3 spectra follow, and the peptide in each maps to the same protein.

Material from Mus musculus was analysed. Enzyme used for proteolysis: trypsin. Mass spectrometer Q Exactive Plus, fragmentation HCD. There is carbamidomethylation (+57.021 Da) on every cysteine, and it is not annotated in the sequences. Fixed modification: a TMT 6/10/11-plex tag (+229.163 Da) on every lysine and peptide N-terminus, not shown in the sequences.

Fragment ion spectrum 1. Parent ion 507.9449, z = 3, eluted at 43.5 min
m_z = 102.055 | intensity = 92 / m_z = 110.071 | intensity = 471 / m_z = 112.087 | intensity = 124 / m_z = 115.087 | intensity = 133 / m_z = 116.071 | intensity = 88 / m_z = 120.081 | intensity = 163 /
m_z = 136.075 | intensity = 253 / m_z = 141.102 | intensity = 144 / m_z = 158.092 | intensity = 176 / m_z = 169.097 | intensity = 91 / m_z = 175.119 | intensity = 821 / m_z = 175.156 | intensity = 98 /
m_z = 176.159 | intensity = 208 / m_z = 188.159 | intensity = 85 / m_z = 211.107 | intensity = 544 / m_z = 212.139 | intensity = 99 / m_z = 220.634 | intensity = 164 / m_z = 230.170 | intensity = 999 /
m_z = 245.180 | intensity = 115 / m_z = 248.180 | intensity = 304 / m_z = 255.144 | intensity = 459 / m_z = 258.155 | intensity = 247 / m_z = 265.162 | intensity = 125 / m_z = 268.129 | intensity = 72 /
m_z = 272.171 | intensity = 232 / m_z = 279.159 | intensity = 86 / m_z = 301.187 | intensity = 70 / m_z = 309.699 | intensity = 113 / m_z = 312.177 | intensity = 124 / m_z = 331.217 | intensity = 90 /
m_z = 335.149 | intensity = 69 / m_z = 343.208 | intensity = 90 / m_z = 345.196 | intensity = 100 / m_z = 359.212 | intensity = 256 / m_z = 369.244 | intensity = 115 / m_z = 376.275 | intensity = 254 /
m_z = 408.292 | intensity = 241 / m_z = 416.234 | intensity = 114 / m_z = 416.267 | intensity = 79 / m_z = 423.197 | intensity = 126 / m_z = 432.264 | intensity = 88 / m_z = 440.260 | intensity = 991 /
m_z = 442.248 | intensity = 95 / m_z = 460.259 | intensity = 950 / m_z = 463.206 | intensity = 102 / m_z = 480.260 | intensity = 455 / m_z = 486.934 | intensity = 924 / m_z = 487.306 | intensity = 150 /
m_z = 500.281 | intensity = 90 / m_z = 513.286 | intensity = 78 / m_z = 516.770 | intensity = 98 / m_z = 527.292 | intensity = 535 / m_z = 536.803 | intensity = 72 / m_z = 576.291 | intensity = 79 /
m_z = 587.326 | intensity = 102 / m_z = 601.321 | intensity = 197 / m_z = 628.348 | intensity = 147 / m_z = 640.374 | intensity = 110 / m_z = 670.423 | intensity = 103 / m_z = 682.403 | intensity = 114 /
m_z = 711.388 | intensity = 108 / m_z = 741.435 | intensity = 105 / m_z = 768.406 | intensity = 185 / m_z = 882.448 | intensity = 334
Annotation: {"Imm-E": 102.055, "Imm-R-NH3": 112.087, "int. PA-CO": 141.102, "y1-NH3": 158.092, "int. PA": 169.097, "y1": 175.119, "y4²⁺": 220.634, "whole tag": 230.170, "y2-NH3": 255.144, "y2": 272.171, "y6-NH3²⁺": 312.177, "a1": 331.217, "y3": 343.208, "b1": 359.212, "int. PPGGN": 423.197, "a2": 432.264, "y4": 440.260, "b2-H2O": 442.248, "b2": 460.259, "y5": 527.292, "y6": 640.374, "b5": 711.388, "b6": 768.406, "b7": 882.448}
Rank 1: ETPPGGNLSPAPR
Assignment confidence: 0.99
Not ruled out: none

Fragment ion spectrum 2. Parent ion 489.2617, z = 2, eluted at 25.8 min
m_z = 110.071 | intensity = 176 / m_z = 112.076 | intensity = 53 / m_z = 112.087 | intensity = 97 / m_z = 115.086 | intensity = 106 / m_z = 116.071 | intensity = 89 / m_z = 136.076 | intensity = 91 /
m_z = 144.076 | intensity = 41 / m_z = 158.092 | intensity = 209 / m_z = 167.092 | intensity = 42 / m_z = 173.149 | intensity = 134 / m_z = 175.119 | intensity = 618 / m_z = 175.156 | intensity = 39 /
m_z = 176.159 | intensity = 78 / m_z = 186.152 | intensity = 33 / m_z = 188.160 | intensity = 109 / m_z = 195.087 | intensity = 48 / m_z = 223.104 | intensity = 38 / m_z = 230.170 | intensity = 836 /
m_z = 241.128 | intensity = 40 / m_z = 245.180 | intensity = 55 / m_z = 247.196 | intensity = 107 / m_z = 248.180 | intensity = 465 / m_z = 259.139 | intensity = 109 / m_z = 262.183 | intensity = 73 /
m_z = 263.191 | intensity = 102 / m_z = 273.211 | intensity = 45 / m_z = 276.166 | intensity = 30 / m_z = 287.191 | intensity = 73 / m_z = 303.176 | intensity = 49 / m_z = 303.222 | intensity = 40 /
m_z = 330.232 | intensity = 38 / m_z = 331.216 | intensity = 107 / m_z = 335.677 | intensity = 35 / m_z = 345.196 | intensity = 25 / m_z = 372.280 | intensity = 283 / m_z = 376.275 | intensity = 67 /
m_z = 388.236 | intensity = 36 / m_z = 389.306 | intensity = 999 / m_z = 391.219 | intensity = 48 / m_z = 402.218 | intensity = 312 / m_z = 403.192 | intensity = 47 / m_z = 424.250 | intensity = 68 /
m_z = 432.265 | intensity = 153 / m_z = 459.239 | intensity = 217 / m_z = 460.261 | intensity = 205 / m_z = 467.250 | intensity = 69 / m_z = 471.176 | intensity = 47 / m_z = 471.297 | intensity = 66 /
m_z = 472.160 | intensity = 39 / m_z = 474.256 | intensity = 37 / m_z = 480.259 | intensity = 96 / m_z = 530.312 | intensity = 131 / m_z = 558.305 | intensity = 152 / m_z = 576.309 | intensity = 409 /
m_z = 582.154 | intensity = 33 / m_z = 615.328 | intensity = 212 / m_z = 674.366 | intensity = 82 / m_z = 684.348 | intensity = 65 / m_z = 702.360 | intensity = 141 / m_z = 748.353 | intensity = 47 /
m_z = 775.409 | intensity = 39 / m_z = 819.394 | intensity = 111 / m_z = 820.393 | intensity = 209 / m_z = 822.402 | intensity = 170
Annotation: {"Imm-R-NH3": 112.087, "y1-NH3": 158.092, "y1": 175.119, "whole tag": 230.170, "y2-NH3": 259.139, "y2": 276.166, "b1": 287.191, "b2": 402.218, "y4-NH3": 403.192, "b3": 459.239, "precursor-H2O²⁺": 480.259, "a4": 530.312, "b4": 558.305, "y6": 576.309, "b5": 615.328, "a6": 674.366, "b6-H2O": 684.348, "b6": 702.360}
Rank 1: GDGVGSTR
Assignment confidence: 0.99
Not ruled out: none

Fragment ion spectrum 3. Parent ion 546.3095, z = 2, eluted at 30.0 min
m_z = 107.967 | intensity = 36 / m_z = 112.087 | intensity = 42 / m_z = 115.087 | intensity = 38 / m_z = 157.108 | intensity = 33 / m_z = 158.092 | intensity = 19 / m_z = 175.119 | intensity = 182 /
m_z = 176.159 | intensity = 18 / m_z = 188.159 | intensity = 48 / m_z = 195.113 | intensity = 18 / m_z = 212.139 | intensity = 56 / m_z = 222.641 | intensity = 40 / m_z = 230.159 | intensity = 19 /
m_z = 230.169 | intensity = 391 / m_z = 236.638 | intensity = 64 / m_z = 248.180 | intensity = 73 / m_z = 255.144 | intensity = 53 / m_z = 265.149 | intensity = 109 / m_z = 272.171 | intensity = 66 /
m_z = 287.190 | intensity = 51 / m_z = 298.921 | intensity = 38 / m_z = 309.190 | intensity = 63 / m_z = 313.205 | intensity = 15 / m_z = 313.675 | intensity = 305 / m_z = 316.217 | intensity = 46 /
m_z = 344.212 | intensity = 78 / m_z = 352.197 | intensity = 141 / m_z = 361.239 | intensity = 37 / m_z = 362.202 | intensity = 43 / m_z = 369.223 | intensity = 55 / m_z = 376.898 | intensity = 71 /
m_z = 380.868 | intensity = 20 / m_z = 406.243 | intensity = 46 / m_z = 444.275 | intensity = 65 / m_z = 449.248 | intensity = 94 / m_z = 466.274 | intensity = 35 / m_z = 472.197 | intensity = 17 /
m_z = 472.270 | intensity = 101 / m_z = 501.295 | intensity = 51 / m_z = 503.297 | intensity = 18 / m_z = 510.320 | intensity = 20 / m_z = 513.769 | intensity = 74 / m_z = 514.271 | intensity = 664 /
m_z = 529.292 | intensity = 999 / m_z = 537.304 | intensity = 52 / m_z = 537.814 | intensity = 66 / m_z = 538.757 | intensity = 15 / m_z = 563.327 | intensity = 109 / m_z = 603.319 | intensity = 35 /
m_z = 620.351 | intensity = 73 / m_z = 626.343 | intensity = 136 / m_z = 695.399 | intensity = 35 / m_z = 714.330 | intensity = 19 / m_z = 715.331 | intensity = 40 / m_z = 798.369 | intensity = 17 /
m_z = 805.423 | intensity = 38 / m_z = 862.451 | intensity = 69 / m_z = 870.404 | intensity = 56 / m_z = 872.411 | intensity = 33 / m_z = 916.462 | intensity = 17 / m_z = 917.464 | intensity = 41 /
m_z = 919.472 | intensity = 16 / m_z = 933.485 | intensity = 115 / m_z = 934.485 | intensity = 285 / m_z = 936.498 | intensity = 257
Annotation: {"Imm-R-NH3": 112.087, "y1-H2O": 157.108, "y1-NH3": 158.092, "y1": 175.119, "int. PP": 195.113, "whole tag": 230.169, "y2-NH3": 255.144, "y2": 272.171, "b1": 287.190, "a2": 316.217, "b2": 344.212, "y3-NH3": 352.197, "y3": 369.223, "a3": 444.275, "y4-NH3": 449.248, "y4": 466.274, "b3": 472.270, "a4": 501.295, "b4": 529.292, "precursor-H2O²⁺": 537.304, "y5": 563.327, "y6-NH3": 603.319, "y6": 620.351, "b5": 626.343, "y8": 805.423}
Rank 1: GGQGPPPPR
Assignment confidence: 0.99
Not ruled out: none

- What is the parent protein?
  Protein PRRC2A (Prrc2a, Q7TSC1).